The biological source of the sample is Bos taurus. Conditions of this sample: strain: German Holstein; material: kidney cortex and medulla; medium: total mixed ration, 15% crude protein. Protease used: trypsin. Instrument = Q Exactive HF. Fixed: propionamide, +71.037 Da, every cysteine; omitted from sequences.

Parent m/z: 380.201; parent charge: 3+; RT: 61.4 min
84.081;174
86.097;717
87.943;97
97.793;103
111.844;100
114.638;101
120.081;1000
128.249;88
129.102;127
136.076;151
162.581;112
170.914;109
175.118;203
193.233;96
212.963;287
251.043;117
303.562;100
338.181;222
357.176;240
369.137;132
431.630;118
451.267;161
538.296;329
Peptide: LQDPFSLYR
How sure: 99%
Monoisotopic mass: 1137.5819 Da | Matched intensity: 62% | Backbone bonds with an ion: 5 of 8 | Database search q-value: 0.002 | Residues the ladder does not order: L1-D3, P4-F5
What each peak is: 86.097 (L/I immonium) | 120.081 (F immonium) | 136.076 (Y immonium) | 175.118 (y1) | 338.181 (y2) | 357.176 (b3) | 451.267 (y3) | 538.296 (y4)